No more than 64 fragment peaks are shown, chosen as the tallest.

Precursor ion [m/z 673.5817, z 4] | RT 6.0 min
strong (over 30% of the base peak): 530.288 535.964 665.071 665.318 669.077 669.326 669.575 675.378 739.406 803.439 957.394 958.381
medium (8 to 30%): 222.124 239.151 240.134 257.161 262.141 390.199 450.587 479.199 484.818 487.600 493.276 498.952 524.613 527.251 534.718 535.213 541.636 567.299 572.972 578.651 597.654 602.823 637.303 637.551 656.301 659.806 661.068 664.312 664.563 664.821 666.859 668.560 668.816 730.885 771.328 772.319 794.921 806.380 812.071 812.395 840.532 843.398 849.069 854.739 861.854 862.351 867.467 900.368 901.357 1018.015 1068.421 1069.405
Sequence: KQKVEKVKHEDQQQGEDEHQDK as its M+1 isotope
Posterior probability: 70%
Other candidates: KQKVEKVKHEDQQQ[Deamidated]GEDEHQDK, 20%
From protein: Beta-casein (CSN2, P05814); Residues: 33-54; Organism: Homo sapiens
Explained peaks (top candidate):
  239.151 b(2)-H2O
  240.134 b(2)-NH3
  257.161 b(2)
  262.141 y(2)
  390.199 y(3)
  450.587 b(11)+++
  479.199 y(8)++
  484.818 b(8)++
  493.276 b(12)+++
  527.251 y(4)
  534.718 y(9)-NH3++
  535.964 b(13)+++
  578.651 b(14)+++
  597.654 b(15)+++
  656.301 y(5)
  666.859 b(11)-NH3++
  669.077 precursor-NH3++++
  669.326 precursor-NH3++++ iso1
  669.575 precursor-NH3++++ iso2
  675.378 b(11)++
  739.406 b(12)++
  771.328 y(6)
  794.921 b(13)-NH3++
  803.439 b(13)++
  840.532 b(7)
  854.739 y(21)+++
  861.854 y(14)++
  862.351 y(14)++ iso1
  867.467 b(14)++
  900.368 y(7)
  957.394 y(8)
  1018.015 b(17)++
  1068.421 y(9)-NH3

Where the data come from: The material is from Homo sapiens. Fragmentation = HCD.